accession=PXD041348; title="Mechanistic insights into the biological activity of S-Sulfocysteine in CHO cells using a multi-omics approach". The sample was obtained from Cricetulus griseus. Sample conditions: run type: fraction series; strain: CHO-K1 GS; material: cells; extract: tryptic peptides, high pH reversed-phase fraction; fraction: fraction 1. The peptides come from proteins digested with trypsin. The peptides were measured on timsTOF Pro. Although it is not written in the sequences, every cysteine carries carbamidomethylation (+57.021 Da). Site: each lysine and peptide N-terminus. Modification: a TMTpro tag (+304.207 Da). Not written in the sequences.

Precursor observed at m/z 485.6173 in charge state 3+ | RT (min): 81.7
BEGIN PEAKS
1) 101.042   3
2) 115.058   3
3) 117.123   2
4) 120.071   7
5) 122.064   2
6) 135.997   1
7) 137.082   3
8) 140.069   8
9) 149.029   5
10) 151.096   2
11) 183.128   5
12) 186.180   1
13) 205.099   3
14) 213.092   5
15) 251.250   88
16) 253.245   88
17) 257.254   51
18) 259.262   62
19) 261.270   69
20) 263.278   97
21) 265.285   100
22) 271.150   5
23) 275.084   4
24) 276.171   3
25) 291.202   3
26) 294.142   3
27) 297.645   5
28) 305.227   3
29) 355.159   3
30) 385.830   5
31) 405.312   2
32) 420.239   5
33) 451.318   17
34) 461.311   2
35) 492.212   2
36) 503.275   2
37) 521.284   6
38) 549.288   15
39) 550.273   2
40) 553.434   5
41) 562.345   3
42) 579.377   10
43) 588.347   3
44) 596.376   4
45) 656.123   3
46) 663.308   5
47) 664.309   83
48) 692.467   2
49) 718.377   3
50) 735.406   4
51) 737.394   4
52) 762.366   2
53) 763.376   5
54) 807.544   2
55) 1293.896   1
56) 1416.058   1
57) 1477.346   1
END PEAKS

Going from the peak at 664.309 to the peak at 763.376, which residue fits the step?
Difference 99.067, in line with valine (V) (residue mass 99.068).

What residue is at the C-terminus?
Lysine (K)

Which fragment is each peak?
- b1, 420.24
- y1, 451.32
- a2, 521.28
- b2, 549.29
- y2-NH3, 562.35
- y2, 579.38
- b3, 664.31
- y3, 692.47
- b4, 763.38

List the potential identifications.
DEDVLQK
Certainty: near certain, 99%

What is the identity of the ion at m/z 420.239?
The ion at m/z 420.239 is b1, corresponding to the first residue (D), charge 1+.

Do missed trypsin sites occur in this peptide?
Missed cleavages: none.